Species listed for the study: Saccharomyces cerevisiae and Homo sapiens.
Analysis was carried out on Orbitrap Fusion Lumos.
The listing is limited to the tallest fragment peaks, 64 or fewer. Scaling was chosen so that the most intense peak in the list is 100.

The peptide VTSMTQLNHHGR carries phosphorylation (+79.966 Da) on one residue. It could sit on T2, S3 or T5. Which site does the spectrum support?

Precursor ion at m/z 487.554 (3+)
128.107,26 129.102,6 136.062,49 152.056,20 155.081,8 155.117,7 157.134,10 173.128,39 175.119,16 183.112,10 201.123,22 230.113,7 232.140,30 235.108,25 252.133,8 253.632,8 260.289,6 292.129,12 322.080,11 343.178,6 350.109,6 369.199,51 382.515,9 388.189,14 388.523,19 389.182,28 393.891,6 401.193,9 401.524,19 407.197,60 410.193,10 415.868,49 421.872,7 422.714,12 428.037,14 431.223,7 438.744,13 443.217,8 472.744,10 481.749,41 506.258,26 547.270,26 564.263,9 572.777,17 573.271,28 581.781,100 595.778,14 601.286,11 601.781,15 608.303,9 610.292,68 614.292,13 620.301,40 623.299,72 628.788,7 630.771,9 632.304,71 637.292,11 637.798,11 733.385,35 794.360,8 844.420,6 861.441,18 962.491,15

Position of the modification: S3. Written out: VTS[Phospho]MTQLNHHGR. With the modification on S3 there is a fit to b2 at 201.123 and y10^2 at 630.771; with it on T2 there is not. With the modification on S3 there is a fit to y8^2 at 481.749, y9^2 at 547.270 and y8 at 962.491; with it on T5 there is not.

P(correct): 99%
Labelled peaks:
y10-98^2: 581.781
y11-98^2: 632.304
y3: 369.199
y8^2: 481.749
y5: 620.301
a2: 173.128
y6: 733.385
y2: 232.140
y9^2: 547.270
y4: 506.258
b2: 201.123
y7: 861.441
y1: 175.119
y8: 962.491
y7-17^2: 422.714
b2-18: 183.112
y8-18^2: 472.744
y10^2: 630.771
y4^2: 253.632
y7^2: 431.223
TQ internal: 230.113
b3-18: 350.109
y7-17: 844.420